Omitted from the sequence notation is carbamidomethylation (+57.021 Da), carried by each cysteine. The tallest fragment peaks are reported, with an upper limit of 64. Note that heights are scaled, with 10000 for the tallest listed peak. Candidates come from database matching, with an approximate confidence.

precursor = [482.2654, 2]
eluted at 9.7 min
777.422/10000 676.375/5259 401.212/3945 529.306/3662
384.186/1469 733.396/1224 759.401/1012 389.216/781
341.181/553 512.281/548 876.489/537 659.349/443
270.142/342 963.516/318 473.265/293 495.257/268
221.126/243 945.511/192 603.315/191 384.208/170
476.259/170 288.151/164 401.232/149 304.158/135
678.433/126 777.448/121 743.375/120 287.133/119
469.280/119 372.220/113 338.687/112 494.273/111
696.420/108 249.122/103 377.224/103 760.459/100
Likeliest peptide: SVTFKPER
Confidence: 99%
Other possibilities: -
Mods: none
Chemical formula: C43H70N12O13
Precursor error: -2.4 ppm
Share of listed intensity explained: 84%
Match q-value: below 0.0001
Neutral mass: 962.516 Da
Residues the ladder does not order: E7-R8
Peak assignments:
mz,ion
777.422,y6
676.375,y5
401.212,y3
529.306,y4
384.186,y3-NH3
389.216,y6++
512.281,y4-NH3
876.489,y7
659.349,y5-NH3
270.142,b3-H2O
963.516,prec
221.126,TF-CO internal
288.151,b3
304.158,y2
287.133,y2-NH3
338.687,y5++
249.122,TF internal

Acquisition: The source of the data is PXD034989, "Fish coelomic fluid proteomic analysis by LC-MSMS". Digested with trypsin. Instrument: timsTOF Pro.